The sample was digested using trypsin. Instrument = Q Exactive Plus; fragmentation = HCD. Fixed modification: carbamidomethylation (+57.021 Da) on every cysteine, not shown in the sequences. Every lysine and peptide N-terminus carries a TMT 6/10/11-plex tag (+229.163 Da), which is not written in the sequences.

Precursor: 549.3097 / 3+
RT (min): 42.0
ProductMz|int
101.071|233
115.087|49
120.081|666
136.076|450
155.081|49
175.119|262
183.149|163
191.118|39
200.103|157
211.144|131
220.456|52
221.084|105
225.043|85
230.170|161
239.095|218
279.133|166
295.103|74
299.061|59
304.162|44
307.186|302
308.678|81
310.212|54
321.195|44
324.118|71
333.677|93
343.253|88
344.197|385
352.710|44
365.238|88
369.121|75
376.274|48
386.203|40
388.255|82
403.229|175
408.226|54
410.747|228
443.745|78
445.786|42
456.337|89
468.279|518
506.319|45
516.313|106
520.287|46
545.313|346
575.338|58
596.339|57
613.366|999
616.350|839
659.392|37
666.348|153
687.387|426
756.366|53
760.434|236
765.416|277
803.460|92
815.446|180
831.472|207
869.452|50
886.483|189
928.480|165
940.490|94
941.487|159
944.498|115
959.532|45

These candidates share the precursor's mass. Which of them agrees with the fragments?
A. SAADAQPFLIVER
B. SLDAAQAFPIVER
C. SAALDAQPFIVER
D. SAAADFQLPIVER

Candidate B.

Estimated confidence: 0.99
What each peak is: 101.071 imm Q | 120.081 imm F | 175.119 y1 | 183.149 PI-CO internal | 200.103 AQ internal | 211.144 PI internal | 230.170 tag ion | 304.162 y2 | 307.186 y5++ | 310.212 PIV internal | 386.203 y3-NH3 | 403.229 y3 | 516.313 y4 | 545.313 b3 | 596.339 y5-NH3 | 613.366 y5 | 616.350 b4 | 659.392 a5 | 687.387 b5 | 760.434 y6 | 815.446 b6 | 831.472 y7 | 869.452 b7-NH3 | 886.483 b7 | 959.532 y8